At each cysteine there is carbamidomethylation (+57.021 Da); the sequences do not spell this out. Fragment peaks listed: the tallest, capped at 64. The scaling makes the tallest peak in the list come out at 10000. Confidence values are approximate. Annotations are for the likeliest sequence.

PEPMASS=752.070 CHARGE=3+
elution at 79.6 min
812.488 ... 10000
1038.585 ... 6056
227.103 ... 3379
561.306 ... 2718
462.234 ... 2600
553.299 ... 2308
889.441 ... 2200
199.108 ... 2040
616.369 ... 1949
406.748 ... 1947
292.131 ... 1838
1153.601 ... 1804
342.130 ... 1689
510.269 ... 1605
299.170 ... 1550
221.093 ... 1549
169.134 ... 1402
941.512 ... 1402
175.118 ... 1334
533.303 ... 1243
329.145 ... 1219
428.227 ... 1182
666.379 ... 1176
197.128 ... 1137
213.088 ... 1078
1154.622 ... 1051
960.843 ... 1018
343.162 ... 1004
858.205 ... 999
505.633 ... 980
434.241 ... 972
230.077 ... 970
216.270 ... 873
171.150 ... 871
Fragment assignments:
812.488: y7
1038.585: y9
227.103: int PE
561.306: b6
462.234: b5
553.299: int PVVQE
889.441: b9
199.108: int PE-CO
616.369: y5
406.748: y7^2+
292.131: b3
1153.601: y10
342.130: int DPE
299.170: int GAAV
221.093: b2
169.134: int PV-CO
329.145: int VND
666.379: int PVVQEI
197.128: int PV
213.088: int DP
343.162: int NDL
434.241: a5
230.077: int ND
Assignment: YGAAVVVNDLVDPEPVVQEIK, probability 99%
Modifications: none
Formula: C102H164N24O33
Theoretical neutral mass: 2253.1893 Da
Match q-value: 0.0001

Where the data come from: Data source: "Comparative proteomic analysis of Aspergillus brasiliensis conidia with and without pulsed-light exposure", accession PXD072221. Sample: Aspergillus brasiliensis CBS 101740. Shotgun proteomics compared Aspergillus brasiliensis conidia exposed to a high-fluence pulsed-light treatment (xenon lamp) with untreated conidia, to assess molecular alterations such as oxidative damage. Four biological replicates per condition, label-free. Conditions of this sample: strain: CBS 101740; material: conidia; treatment: untreated control; dose: 0 J/cm2. Enzymatic digestion was performed using trypsin. Spectra from Q Exactive HF.